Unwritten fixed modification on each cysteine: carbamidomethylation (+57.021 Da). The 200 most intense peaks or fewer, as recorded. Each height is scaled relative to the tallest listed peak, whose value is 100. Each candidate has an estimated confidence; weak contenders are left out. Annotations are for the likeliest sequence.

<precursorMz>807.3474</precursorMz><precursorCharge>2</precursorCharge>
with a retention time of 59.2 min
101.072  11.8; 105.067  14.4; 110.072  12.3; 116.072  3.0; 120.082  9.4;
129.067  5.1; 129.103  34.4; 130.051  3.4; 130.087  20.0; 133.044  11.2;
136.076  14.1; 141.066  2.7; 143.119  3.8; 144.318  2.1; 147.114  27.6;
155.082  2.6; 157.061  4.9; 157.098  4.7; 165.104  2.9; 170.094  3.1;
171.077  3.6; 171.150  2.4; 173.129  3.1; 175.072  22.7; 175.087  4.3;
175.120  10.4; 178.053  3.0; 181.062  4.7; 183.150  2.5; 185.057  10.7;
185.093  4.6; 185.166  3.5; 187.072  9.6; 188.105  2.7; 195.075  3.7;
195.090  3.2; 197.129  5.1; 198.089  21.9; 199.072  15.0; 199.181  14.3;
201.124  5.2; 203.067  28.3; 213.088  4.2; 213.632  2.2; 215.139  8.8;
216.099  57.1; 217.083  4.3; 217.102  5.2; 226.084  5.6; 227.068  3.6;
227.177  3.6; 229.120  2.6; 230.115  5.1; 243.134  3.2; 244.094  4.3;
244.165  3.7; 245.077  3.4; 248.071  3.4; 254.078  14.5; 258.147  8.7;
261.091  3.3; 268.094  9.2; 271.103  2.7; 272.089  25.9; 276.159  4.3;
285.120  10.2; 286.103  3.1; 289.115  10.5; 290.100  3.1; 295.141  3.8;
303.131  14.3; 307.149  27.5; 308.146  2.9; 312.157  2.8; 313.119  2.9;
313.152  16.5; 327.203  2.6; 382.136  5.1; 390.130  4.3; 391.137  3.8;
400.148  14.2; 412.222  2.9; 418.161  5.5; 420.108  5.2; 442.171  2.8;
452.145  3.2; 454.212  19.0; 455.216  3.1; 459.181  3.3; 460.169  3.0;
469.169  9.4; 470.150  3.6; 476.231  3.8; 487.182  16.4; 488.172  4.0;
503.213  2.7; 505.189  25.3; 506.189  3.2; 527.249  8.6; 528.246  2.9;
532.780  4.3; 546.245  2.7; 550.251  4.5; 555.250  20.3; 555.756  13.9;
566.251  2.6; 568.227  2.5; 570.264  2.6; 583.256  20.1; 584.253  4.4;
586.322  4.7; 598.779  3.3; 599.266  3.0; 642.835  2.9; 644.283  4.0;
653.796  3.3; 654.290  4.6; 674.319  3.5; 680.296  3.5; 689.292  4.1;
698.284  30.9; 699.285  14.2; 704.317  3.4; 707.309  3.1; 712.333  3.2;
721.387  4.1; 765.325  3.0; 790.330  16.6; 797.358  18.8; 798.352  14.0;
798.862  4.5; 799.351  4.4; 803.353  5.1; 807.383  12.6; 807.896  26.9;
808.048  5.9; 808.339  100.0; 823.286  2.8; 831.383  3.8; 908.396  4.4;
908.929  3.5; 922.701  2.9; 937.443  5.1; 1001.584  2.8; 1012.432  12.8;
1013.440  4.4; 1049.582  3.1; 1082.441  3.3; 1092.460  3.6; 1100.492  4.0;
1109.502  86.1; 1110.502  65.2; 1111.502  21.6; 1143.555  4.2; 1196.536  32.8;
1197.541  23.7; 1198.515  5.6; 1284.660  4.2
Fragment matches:
147.114	y1 +K
307.149	y2 +C
454.212	y3 +F
583.256	y4 +Q[Deamidated]
698.284	y5 +D
797.358	y6 +V
1012.432	y8 +SQ
1109.502	y9 +P
555.250	y9++
1196.536	y10 +S
598.779	y10++
203.067	b2 +DS
290.100	b3 +S
418.161	b4 +Q
505.189	b5 +S
129.103	y1-H2O
130.087	y1-NH3
908.396	y7-NH3
1092.460	y9-NH3
546.245	y9-H2O++
653.796	y11-H2O++
654.290	y11-NH3++
185.057	b2-H2O
272.089	b3-H2O
400.148	b4-H2O
487.182	b5-H2O
488.172	b5-NH3
175.072	a2
798.352	precursor-H2O++
157.098	int. SP-CO
185.093	int. SP
188.105	int. SQ-CO
198.089	int. SQ-H2O
216.099	int. SQ
217.083	int. DQ[Deamidated]-CO
245.077	int. DQ[Deamidated]
285.120	int. SSQ-H2O
295.141	int. QSP-H2O
303.131	int. SSQ
313.152	int. QSP
412.222	int. PSQV
527.249	int. PSQVD
101.072	Imm-Q
120.082	Imm-F
133.044	Imm-C(cam)
217.102	int. SQ isotope
455.216	y3 isotope
506.189	b5 isotope
555.756	y9++ isotope
699.285	y5 isotope
1013.440	y8 isotope
1110.502	y9 isotope
1111.502	y9 2nd isotope
1197.541	y10 isotope
Leading candidate: DSSQSPSQVDQ[Deamidated]FCK, high, 99%
Modifications: deamidation on Q11
Chemical formula: C65H100N18O28S
Theoretical neutral mass: 1612.6675 Da
Error: +7.9 ppm
Protein: Ras-related protein Rab-32 (RAB32, Q13637)
Protein's organism: Homo sapiens
Residues whose order the peaks leave open: D1-S2, S7-Q8

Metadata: In terms of species, the sample is from Homo sapiens. The sample was digested using trypsin. Which fragmentation method? HCD.